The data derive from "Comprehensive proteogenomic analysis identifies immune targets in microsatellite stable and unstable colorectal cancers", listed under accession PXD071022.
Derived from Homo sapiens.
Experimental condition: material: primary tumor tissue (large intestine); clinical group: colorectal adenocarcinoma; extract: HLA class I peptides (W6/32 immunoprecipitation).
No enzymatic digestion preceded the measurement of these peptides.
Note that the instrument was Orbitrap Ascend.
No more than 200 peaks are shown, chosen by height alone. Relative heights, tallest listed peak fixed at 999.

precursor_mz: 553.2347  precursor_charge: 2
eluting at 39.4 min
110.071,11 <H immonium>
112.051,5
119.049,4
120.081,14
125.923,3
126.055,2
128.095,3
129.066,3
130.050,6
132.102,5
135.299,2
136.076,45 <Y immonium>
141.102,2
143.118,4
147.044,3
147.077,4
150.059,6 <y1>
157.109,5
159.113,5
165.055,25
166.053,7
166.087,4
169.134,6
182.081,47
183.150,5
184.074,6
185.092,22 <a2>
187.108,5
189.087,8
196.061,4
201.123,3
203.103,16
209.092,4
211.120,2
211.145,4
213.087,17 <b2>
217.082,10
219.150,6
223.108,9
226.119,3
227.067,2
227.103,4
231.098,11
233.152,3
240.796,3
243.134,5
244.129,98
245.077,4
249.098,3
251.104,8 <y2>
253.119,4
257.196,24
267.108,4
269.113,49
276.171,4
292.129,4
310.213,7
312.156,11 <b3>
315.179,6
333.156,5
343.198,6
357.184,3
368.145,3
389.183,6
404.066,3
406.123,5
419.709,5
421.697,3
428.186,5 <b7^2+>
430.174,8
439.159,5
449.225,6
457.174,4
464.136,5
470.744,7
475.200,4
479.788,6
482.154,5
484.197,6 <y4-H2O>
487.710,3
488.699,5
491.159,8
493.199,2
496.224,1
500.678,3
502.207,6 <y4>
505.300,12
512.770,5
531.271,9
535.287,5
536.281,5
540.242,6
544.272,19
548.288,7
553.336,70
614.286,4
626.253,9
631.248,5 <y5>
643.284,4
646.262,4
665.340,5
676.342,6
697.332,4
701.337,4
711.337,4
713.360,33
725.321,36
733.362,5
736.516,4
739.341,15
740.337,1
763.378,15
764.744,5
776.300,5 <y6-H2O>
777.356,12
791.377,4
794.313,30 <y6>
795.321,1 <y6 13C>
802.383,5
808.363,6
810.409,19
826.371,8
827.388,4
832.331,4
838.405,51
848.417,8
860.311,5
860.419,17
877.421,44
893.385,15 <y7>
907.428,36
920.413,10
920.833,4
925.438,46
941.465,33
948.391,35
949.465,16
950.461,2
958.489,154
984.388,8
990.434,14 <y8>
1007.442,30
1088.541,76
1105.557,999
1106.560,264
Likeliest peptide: DPVYEHNTM (0.90)
Mods: none
Formula: C47H68N12O17S
Calculated mass: 1104.4546 Da
Bond coverage: 7 of 8
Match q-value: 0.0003
Protein: ETS translocation variant 1 (ETV1, P50549)
Protein positions: 233-241